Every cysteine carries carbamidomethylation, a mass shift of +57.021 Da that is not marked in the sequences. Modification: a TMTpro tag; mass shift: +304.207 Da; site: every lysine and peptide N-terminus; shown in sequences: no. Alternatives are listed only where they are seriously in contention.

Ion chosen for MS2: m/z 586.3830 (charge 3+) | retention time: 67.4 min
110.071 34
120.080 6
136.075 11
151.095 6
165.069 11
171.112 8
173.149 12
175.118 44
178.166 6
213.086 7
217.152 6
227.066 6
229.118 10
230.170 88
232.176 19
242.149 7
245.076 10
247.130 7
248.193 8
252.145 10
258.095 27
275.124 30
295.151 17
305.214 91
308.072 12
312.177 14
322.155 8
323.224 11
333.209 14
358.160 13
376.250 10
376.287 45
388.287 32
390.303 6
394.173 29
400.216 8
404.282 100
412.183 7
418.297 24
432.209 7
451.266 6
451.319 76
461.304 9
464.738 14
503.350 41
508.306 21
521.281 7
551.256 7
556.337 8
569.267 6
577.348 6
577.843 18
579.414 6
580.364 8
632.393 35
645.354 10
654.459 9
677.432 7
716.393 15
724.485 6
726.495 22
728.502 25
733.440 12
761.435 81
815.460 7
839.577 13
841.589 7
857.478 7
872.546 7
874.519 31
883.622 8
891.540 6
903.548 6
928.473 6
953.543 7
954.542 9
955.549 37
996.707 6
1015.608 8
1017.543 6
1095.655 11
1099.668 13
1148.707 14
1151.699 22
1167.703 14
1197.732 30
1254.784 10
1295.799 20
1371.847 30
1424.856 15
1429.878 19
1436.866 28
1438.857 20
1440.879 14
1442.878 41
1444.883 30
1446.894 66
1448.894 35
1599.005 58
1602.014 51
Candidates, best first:
1. VVEEIKK: very likely, 85%
2. VVEELKK: long shot, 15%
PTMs: only the fixed ones
Error: -0.5 ppm
Matched intensity: 28%
Bond coverage: 6 of 6
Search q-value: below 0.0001
Measured neutral mass: 1756.127 Da
Order taken from the database: none
Annotated peaks for the first candidate:
  305.214 whole tag
  358.160 internal VEE
  376.287 a1
  404.282 b1
  451.319 y1
  503.350 b2
  632.393 b3
  677.432 y6²⁺
  733.440 a4
  761.435 b4
  874.519 b5
  883.622 y2
  996.707 y3
  1254.784 y5

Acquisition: The sample was taken from Mus musculus. The sample: material: chondrocytes; extract: total protein (unenriched); fraction: 09. Proteolytic enzyme: trypsin. Acquisition was done on Orbitrap Fusion Lumos.